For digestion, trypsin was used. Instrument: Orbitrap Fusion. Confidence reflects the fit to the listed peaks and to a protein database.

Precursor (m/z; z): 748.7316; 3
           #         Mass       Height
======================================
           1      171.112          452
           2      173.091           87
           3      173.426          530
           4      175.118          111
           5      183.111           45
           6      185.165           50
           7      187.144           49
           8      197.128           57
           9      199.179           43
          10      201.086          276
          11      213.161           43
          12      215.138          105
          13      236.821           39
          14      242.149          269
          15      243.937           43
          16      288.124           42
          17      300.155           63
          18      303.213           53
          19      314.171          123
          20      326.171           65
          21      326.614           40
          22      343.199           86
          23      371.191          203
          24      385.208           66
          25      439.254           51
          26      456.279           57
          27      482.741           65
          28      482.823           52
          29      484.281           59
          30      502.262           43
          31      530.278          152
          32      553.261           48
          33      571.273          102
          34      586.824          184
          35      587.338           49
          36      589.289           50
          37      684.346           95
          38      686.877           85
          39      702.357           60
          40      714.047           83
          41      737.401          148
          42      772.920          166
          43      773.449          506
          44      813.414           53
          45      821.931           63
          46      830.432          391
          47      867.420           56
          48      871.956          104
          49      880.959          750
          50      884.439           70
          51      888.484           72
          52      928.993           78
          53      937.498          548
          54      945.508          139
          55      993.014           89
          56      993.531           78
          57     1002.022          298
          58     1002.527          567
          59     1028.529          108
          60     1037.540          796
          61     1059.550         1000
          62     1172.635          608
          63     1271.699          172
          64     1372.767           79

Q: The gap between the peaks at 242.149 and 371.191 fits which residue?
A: The two peaks differ by 129.042; this matches glutamate (E), residue mass 129.043.

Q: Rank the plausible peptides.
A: AVAELTDATTVIGGGDSVNAVKR
Estimated probability: 0.99
Lower-ranked matches: n/a

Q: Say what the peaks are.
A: y1 at 175.118; y2 at 303.213; y8 at 888.484; y9 at 945.508; y10 at 1002.527; y11 at 1059.550; y11++ at 530.278; y12 at 1172.635; y12++ at 586.824; y13 at 1271.699; y14++ at 686.877; y15++ at 737.401; y16++ at 772.920; y17++ at 830.432; y18++ at 880.959; y19++ at 937.498; y20++ at 1002.022; y21++ at 1037.540; b2 at 171.112; b3 at 242.149; b4 at 371.191; y18-H2O++ at 871.956; y19-NH3++ at 928.993; y20-H2O++ at 993.014; y21-H2O++ at 1028.529; a4 at 343.199; internal AT at 173.091; internal VI-CO at 185.165; internal LT-CO at 187.144; internal LT-H2O at 197.128; internal AE at 201.086; internal VI at 213.161; internal LT at 215.138; internal VAE at 300.155; internal AEL at 314.171

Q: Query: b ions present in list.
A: b2, b3 and b4.

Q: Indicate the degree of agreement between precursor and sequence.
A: m/z calculated: 748.7325. Resulting error: -1.2 ppm.

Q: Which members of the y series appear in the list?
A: y1, y2, y8, y9, y10, y11, y12, y13, y14, y15, y16, y17, y18, y19, y20 and y21.

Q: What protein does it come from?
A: Phosphoglycerate kinase (pgk, A0ABV1D829, Enterocloster hominis), residues 347 to 369.